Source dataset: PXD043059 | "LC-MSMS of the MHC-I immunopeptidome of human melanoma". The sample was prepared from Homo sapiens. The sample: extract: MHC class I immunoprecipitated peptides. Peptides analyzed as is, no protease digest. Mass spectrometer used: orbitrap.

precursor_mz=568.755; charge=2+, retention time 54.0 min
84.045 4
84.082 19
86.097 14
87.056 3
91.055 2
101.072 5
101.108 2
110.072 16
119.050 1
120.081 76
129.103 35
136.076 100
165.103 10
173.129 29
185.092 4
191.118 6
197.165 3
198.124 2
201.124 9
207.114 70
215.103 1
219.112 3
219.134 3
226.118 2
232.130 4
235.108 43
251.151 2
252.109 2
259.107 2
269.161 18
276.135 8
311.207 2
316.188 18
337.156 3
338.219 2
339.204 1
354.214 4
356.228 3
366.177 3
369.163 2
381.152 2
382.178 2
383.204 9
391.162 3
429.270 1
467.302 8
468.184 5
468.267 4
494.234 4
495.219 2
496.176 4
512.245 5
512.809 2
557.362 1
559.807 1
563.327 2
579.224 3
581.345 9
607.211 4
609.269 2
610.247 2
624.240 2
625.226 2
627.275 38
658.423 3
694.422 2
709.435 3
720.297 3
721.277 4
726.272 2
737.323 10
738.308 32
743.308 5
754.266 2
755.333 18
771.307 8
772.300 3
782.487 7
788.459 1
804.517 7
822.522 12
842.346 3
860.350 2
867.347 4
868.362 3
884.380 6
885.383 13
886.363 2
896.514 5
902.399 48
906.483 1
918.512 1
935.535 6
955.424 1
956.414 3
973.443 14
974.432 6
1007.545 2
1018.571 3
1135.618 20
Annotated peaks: y2 +HL 269.16, y3 +N 383.20, y4 +E 512.25, y5 +D 627.28, y6 +Q 755.33, y7 +F 902.40, y8 +A 973.44, b2 +YA 235.11, b3 +F 382.18, y2-H2O 251.15, y3-NH3 366.18, y4-H2O 494.23, y4-NH3 495.22, y5-H2O 609.27, y5-NH3 610.25, y6-H2O 737.32, y6-NH3 738.31, y6-H2O(2+) 369.16, y7-H2O 884.38, y7-NH3 885.38, y8-H2O 955.42, y8-NH3 956.41, a2 207.11, int(AF-CO) 191.12, int(AF) 219.11, int(NH) 252.11, int(FQ) 276.14, int(ENH) 381.15, int(FQD) 391.16, int(DENH) 496.18, imm(E-H2O) 84.05, imm(L/I) 86.10, imm(N) 87.06, imm(Q) 101.07, imm(H) 110.07, imm(F) 120.08, imm(Y) 136.08
Suggested sequence: YAFQDENHL, very strong
Mods: none; Formula: C51H69N13O17; Theoretical neutral mass: 1135.4934 Da; Cleavages seen: 7 of 8; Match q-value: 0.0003; Organism: Homo sapiens
Probable co-eluting peptide: KINPQKLPSL [z=2] - y2 219.13, y3 316.19, b3 356.23, y4 429.27, y5 557.36, b5 581.35, b6 709.44, b7 822.52